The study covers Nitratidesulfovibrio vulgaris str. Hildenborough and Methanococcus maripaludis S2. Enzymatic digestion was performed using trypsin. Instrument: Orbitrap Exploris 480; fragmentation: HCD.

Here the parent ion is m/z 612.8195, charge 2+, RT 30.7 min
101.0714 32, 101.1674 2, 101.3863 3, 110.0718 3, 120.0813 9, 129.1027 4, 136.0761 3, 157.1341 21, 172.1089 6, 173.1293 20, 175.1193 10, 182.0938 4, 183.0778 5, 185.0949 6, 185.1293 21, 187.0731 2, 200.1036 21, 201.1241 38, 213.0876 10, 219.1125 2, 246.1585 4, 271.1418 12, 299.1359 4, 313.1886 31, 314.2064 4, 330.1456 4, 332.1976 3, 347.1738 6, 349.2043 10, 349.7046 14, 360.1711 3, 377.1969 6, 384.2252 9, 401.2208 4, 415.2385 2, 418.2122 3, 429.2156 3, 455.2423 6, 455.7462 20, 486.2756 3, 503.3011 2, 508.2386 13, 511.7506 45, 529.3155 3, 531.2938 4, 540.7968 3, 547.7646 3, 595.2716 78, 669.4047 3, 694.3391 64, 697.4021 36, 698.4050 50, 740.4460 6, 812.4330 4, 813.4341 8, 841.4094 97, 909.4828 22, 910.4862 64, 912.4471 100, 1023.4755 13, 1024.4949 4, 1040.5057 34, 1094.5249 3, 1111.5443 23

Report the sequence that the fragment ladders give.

Charge 2+ and m/z 612.8195 put the neutral mass of the precursor at 1223.624 Da.

With water plus a proton (19.018) as the starting point, the y ladder from the C-terminus reads:
y1 175.1193: +156.1015 = R
y2 246.1585: +71.0392 = A
y3 377.1969: +131.0384 = M
y4 508.2386: +131.0417 = M
y5 595.2716: +87.0330 = S
y6 694.3391: +99.0675 = V
y7 841.4094: +147.0703 = F
y8 912.4471: +71.0377 = A
y9 1040.5057: +128.0586 = Q
y10 1111.5443: +71.0386 = A
How far from the last y ion to MH+? 113.09 = L/I

Stepping through the b ions from the N-terminus, beginning from a proton (1.007):
b2 185.1293: +184.1220 = tentatively A + L/I, order unknown
b3 313.1886: +128.0593 = Q
b4 384.2252: +71.0366 = A
b5 531.2938: +147.0686 = F

It matches IAQAFVSMMAR, which is 1223.615 Da by calculation. Telling L from I takes more than these masses.

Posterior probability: 99%
Ion assignments:
- imm(Q), 101.0714
- imm(F), 120.0813
- a2, 157.1341
- internal-AQ-CO, 172.1089
- y1, 175.1193
- b2, 185.1293
- internal-AQ, 200.1036
- internal-AF, 219.1125
- y2, 246.1585
- internal-AQA, 271.1418
- b3, 313.1886
- internal-QAF, 347.1738
- y3-NH3, 360.1711
- y3, 377.1969
- b4, 384.2252
- internal-AQAF, 418.2122
- a5, 503.3011
- y4, 508.2386
- y9-H2O^2, 511.7506
- b5, 531.2938
- y10-NH3^2, 547.7646
- y5, 595.2716
- y6, 694.3391
- y7, 841.4094
- y8, 912.4471
- y9-NH3, 1023.4755
- y9, 1040.5057
- y10-NH3, 1094.5249
- y10, 1111.5443
Another precursor seems to contribute: SLLPDPASLGPR, charge 2, m/z 611.85; its peaks: b2 201.1241, b3 314.2064, y5 529.3155, y7 697.4021, y8 812.4330, y9 909.4828